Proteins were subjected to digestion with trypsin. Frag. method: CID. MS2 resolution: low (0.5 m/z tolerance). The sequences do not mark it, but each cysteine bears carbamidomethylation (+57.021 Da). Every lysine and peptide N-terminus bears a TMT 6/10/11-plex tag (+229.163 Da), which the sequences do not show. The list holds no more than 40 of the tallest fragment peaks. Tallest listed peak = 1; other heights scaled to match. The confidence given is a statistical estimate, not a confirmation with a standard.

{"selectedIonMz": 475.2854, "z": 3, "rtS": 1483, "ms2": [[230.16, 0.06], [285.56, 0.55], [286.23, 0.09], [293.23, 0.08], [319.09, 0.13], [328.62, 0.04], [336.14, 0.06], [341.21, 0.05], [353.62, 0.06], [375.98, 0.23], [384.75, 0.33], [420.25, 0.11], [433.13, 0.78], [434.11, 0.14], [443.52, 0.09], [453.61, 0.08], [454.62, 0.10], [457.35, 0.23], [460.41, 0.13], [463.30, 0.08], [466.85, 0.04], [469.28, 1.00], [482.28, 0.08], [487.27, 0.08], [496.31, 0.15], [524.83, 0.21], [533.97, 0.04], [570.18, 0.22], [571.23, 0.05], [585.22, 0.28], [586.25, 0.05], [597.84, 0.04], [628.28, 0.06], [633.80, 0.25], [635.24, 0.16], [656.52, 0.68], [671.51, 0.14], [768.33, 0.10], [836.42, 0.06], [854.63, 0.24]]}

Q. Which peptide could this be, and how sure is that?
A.
1) AGVQAPTHGK, confident

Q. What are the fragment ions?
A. 469.28: p-H2O³⁺, 433.13: y2, 656.52: b5, 285.56: y3²⁺, 384.75: y5²⁺, 585.22: b4, 457.35: b3, 570.18: y3, 524.83: b9²⁺ or y8-H2O²⁺, 496.31: b8²⁺, 671.51: y4, 434.11: y2 isotope, 420.25: y6²⁺, 768.33: y5, 487.27: b8-H2O²⁺, 336.14: y4²⁺, 836.42: b7-H2O, 586.25: b4 isotope, 571.23: y3 isotope, 328.62: b5²⁺, 533.97: y8²⁺